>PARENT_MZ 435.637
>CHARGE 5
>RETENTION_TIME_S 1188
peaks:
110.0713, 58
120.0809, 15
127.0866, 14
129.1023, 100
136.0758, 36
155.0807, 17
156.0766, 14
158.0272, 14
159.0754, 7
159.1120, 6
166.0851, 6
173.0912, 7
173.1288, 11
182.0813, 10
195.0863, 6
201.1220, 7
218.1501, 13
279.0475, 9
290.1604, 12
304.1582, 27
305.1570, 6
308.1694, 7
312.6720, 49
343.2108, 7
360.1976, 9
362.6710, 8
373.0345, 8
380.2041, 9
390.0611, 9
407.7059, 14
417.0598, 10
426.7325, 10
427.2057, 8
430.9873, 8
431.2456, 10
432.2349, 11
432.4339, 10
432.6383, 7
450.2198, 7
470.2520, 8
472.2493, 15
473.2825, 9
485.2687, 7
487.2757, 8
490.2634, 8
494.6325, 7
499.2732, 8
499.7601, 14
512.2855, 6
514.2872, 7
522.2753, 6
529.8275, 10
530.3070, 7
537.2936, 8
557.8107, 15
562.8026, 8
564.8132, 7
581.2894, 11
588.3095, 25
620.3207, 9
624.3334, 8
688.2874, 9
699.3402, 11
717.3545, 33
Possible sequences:
#1 RSVEHDKASKDAKYELVKA | fairly high, 90%
Formula: C94H156N28O31
Source protein: 26S proteasome non-ATPase regulatory subunit 5 (PSMD5, Q16401)
Organism: Homo sapiens
Neutral mass: 2173.149 Da
Order taken from the database: R1-V3, K7-K10, D11-L16, K18-A19
Annotation:
110.0713  immonium H
136.0758  immonium Y
159.1120  y3++
201.1220  y2-NH3+
218.1501  y2+
305.1570  b5++
343.2108  b3+
362.6710  b6++
380.2041  b10+++
432.2349  parent-NH3^5
432.4339  parent-NH3^5 isotope
432.6383  parent-NH3^5 2nd isotope
472.2493  b4+

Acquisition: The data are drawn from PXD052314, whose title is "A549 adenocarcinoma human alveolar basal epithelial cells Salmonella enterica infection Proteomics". Species listed for the study: Escherichia coli and Homo sapiens. Experimental condition: strain: A549; material: cells. Was there a digestion step? No, the peptides were measured without protease treatment. Spectra were recorded on Orbitrap Exploris 480 using HCD fragmentation.